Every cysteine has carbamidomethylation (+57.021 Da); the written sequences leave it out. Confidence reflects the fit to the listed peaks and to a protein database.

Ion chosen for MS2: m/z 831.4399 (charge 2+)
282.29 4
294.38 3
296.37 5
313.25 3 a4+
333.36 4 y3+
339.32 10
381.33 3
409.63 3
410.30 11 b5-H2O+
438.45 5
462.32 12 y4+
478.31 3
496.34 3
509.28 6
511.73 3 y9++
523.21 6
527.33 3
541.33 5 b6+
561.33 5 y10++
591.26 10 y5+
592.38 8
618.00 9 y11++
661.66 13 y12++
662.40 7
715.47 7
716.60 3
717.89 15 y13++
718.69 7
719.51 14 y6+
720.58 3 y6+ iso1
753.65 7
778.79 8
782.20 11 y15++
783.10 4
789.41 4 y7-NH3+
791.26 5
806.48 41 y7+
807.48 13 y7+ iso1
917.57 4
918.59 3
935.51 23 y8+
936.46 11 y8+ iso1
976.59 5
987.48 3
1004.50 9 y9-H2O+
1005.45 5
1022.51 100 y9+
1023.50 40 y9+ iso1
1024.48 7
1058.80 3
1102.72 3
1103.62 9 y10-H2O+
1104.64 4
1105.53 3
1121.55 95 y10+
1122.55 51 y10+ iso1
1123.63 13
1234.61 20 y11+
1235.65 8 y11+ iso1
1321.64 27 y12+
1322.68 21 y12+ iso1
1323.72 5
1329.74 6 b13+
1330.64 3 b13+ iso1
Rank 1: VGALSIVSESKEESAR [confident, 99%]
Modified residues: none
Monoisotopic mass: 1660.8632 Da
Cleavages seen: 12 of 15
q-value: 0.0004
Observed mass: 1660.865 Da

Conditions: The proteins were cleaved with trypsin. Instrument of acquisition: LTQ Orbitrap Velos. Fragment m/z values are accurate only to about 0.5.